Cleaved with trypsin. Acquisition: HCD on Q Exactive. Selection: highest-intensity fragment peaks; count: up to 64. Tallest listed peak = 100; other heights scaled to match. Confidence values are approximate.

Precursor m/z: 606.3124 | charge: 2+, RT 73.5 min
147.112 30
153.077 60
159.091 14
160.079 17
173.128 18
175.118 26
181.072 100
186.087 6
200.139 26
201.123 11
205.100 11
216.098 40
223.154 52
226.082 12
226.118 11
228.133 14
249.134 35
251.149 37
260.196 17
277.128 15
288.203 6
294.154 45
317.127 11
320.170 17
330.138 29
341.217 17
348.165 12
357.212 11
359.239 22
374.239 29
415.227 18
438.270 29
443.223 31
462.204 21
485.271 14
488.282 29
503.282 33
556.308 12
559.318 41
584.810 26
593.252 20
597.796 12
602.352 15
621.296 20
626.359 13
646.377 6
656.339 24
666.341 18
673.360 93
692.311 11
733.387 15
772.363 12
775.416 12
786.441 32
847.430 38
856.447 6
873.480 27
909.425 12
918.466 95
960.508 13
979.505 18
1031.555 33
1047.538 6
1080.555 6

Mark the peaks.
147.11,y1+
153.08,a1+
181.07,b1+
260.20,y2+
294.15,b2+
317.13,internal ANM
357.21,y3-NH3+
374.24,y3+
462.20,b4-NH3+
485.27,y4-H2O+
503.28,y4+
593.25,b5-NH3+
597.80,p-NH3++
602.35,y5+
692.31,b6-NH3+
733.39,y6+
847.43,y7+
918.47,y8+
1031.56,y9+

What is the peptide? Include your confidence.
{"(carb)-HIANMVENLK": "strong, 90%"}

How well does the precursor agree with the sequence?
That is an error of -2.1 ppm, since the calculated m/z is 606.3137.

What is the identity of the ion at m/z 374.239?
Identity of m/z 374.239: y3+ - the last 3 residues (NLK), charge 1+.

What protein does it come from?
E3 ubiquitin-protein ligase TRIM21 (Trim21, D4ACF2), residues 72 to 81; the same sequence is also encoded elsewhere (other genes: 1).